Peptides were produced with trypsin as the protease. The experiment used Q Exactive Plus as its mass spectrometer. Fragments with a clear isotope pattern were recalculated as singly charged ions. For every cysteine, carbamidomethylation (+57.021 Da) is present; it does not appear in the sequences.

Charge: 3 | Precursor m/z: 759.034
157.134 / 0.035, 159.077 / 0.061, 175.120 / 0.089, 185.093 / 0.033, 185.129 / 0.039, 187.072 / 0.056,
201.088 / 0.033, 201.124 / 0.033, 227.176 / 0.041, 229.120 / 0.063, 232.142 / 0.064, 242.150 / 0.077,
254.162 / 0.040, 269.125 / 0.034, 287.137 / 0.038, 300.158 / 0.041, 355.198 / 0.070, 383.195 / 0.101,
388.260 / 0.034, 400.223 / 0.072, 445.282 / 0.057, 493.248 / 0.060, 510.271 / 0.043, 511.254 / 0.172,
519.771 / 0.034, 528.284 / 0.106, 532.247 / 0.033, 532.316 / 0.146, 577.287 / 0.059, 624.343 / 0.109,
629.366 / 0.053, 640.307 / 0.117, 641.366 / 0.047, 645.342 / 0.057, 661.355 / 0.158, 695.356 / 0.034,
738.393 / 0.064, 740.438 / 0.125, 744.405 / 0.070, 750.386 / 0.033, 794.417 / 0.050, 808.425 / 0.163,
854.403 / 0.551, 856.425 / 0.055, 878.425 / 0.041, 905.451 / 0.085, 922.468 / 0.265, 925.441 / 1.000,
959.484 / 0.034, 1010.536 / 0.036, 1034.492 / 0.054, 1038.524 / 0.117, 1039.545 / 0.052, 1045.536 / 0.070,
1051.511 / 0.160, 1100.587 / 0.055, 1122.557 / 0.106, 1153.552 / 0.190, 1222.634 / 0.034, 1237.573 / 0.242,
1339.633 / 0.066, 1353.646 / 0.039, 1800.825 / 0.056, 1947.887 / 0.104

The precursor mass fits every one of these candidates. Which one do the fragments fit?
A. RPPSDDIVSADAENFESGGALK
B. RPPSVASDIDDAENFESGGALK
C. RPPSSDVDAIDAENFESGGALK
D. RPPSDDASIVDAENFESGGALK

Chosen: C (RPPSSDVDAIDAENFESGGALK). Match counts for b and y ions: 15 for A, 15 for B, 18 for C and 15 for D.

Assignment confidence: 99%
Peak labels:
- internal-AI-CO, 157.134
- internal-DA-CO, 159.077
- internal-PS, 185.093
- internal-AI, 185.129
- internal-DA, 187.072
- internal-AE, 201.088
- internal-ID-CO, 201.124
- internal-ID, 229.120
- internal-GAL, 242.150
- b2, 254.162
- internal-DAI, 300.158
- y4, 388.260
- y5, 445.282
- b10-NH3^2+, 511.254
- b10^2+, 519.771
- y6, 532.316
- b11^2+, 577.287
- b6, 640.307
- y7, 661.355
- y8, 808.425
- b8, 854.403
- y9-NH3, 905.451
- y9, 922.468
- b9, 925.441
- a10, 1010.536
- y10-NH3, 1034.492
- b10, 1038.524
- y10, 1051.511
- y11, 1122.557
- b11, 1153.552
- y12, 1237.573
- b13, 1353.646